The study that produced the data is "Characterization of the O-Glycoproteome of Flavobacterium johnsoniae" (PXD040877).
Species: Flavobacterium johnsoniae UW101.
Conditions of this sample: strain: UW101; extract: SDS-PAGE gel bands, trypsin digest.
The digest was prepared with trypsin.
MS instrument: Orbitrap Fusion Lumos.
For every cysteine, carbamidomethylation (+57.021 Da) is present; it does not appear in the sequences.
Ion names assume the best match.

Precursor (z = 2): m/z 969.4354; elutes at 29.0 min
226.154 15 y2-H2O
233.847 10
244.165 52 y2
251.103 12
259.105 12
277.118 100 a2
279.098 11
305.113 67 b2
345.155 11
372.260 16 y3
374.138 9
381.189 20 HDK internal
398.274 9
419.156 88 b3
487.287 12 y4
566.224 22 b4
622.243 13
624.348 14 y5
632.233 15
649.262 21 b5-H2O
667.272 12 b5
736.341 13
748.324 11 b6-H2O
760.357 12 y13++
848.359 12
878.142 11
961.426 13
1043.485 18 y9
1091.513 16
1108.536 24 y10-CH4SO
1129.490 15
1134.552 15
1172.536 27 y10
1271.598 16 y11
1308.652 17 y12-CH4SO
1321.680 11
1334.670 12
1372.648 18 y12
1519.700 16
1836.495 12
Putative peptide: (+26)-DYNFTVENM(ox)SAHDKPK, 0.90
Theoretical neutral mass: 1936.8625 Da
Precursor mass error: -3.2 ppm
Intensity explained: 70%
Backbone bonds with an ion: 10 of 15
Source protein: Outermembrane protein (Fjoh_3514, A5FE38)
Position in protein: 58-73
Order taken from the database: D1-Y2, N8-A11, P15-K16